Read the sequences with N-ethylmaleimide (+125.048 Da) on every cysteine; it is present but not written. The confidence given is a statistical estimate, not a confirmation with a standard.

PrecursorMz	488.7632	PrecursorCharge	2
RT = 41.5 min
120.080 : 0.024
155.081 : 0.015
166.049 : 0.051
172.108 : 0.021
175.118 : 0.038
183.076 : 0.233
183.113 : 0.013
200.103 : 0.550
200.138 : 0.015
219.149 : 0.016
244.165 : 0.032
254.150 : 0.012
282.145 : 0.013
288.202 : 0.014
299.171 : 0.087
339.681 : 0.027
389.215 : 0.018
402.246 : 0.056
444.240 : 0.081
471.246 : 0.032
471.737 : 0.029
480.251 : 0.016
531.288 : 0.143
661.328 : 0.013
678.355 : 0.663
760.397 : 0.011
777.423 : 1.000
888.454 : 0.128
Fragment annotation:
175.118,y1+
288.202,y2+
402.246,y3+
531.288,y4+
678.355,y5+
339.681,y5++
777.423,y6+
389.215,y6++
200.103,b2+
299.171,b3+
661.328,y5-NH3+
760.397,y6-NH3+
888.454,y7-NH3+
444.240,y7-H2O++
183.076,b2-NH3+
282.145,b3-NH3+
172.108,a2+
480.251,parent-NH3++
120.080,imm F
Ranking:
- AQVFENLR (99%)
Modifications: none; Chemical formula: C43H69N13O13; Mass error: -2.0 ppm; Intensity explained: 94%; Backbone bonds with an ion: 6 of 7

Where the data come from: Species in the dataset: Yarrowia lipolytica and Rhodotorula toruloides. Recorded for this sample: strain: IFO0880; material: cells; method: label-free data-dependent acquisition, Orbitrap Fusion Lumos. Digestion was done with trypsin. Dissociation method: HCD.